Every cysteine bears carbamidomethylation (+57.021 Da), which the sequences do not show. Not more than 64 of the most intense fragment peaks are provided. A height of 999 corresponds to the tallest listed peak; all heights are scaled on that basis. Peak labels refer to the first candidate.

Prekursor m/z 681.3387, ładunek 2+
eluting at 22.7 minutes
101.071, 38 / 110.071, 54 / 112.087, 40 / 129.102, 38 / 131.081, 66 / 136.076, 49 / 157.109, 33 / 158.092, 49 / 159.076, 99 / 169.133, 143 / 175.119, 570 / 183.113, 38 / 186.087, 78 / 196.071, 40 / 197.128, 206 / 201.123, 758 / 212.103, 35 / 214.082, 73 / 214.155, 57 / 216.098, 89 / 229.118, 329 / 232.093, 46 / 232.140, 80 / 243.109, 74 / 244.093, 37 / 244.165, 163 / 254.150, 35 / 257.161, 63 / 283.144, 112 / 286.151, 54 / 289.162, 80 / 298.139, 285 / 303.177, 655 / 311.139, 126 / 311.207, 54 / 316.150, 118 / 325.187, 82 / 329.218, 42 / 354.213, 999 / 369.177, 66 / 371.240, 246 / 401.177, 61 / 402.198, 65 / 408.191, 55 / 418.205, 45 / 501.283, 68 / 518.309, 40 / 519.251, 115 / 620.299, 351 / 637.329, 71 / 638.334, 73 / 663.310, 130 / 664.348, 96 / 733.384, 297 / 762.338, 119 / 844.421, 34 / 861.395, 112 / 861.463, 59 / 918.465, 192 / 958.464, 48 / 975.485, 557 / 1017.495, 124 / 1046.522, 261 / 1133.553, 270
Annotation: 101.071 (imm. Q) | 112.087 (imm. R-NH3) | 131.081 (int SA-CO) | 157.109 (y1-H2O) | 158.092 (y1-NH3) | 159.076 (int SA) | 175.119 (y1) | 186.087 (int GQ) | 201.123 (a2) | 216.098 (int SAG) | 229.118 (b2) | 243.109 (int GGQ) | 244.093 (int DQ) | 286.151 (y2-NH3) | 298.139 (b3-H2O) | 303.177 (y2) | 316.150 (b3) | 369.177 (b4-H2O) | 401.177 (y3-NH3) | 418.205 (y3) | 519.251 (y4) | 620.299 (y5) | 733.384 (y6) | 844.421 (y7-NH3) | 918.465 (y8) | 958.464 (y9-NH3) | 975.485 (y9) | 1046.522 (y10) | 1133.553 (y11)
Candidate peptides:
- DLSAGGQLTTDQR: confident
Molecular formula: C54H92N18O23
Monoisotopic mass: 1360.6583 Da
Error: +3.4 ppm
Share of listed intensity explained: 59%
Protein: Ras GTPase-activating-like protein IQGAP1 (IQGAP1, P46940)
Residues: 1210-1222
Organism: Homo sapiens
Measured neutral mass: 1360.663 Da

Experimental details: The specimen is from Homo sapiens. Sample conditions: clinical group: histologically normal; time: adult; material: lung; extract: basic reversed-phase peptide fractionation; method: basic reversed-phase fractionation, LTQ Orbitrap Velos; fraction: 23. Fragmentation = HCD.